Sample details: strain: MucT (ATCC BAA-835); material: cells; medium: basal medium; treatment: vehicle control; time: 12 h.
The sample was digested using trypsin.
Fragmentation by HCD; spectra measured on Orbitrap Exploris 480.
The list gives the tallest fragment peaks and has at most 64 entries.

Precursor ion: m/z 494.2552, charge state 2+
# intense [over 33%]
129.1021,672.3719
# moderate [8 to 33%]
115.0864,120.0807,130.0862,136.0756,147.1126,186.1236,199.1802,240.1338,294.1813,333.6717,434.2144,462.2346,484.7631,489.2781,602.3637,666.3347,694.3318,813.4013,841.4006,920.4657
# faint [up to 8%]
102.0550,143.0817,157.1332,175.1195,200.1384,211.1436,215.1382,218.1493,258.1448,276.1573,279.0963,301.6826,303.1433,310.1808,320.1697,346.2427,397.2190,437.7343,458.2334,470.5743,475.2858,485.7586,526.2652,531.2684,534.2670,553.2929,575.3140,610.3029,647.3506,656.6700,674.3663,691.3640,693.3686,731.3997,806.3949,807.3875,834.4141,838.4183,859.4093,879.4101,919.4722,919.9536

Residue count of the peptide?
Residues: 7.

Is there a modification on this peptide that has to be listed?
No modification to report.

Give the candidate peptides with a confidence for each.
YRNPYFK
Conf.: confident, 99%

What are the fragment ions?
147.1126 is y1, 294.1813 is y2, 320.1697 is b2, 434.2144 is b3, 531.2684 is b4, 694.3318 is b5, 841.4006 is b6, 129.1021 is y1-H2O, 130.0862 is y1-NH3, 303.1433 is b2-NH3, 666.3347 is a5, 813.4013 is a6, 120.0807 is imm. F, 136.0756 is imm. Y
Further peaks fit a co-eluting peptide: AGYKNICEIGKER [z=3] - 175.1195 is y1, 489.2781 is y4, 534.2670 is b5, 602.3637 is y5, 647.3506 is b6, 731.3997 is y6, 834.4141 is y7